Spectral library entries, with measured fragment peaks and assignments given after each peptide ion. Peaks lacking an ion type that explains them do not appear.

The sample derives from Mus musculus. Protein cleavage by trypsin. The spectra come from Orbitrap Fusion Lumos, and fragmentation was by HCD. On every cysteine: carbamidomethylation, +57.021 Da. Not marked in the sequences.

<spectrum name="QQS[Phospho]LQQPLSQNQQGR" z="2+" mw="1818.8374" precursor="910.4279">
<mz>1027.526 1155.582 817.391 1283.642 1138.561 439.231 1010.499 240.098 602.302 1465.743 1266.614 730.360 257.125 239.114 232.141 1396.724 930.470 1137.572 360.200 175.119 326.146 1009.510 407.098 695.345 488.257 861.435 648.241 775.321 647.259 520.181 713.333 567.289 800.368 901.417 585.274 569.292 514.270 343.173 216.098 776.304</mz>
<intensity>100 24 21 14 10 9 9 8 8 7 7 7 7 7 6 5 5 5 5 5 4 4 4 4 3 3 3 3 3 3 3 3 2 2 2 2 2 2 2 1</intensity>
<ion>"y(9)" "y(10)" "y(7)" "y(11)" "y(10)-NH3" "b(4)-H3PO4" "y(9)-NH3" "b(2)-NH3" "y(5)" "y(13)-H3PO4" "y(11)-NH3" "y(6)" "b(2)" "b(2)-H2O" "y(2)" "y(12)" "y(8)" "y(10)-H2O" "y(3)" "y(1)" "b(3)-H3PO4" "y(9)-H2O" "b(3)-NH3" "b(6)-H3PO4" "y(4)" "precursor-H3PO4++" "b(5)-NH3" "b(6)-H2O" "b(5)-H2O" "b(4)-NH3" "y(6)-NH3" "b(5)-H3PO4" "y(7)-NH3" "precursor-H2O++" "y(5)-NH3" "y(10)-H2O++" "y(9)++" "y(3)-NH3" "internal-SQ" "b(6)-NH3"</ion>
</spectrum>
Conf.: firm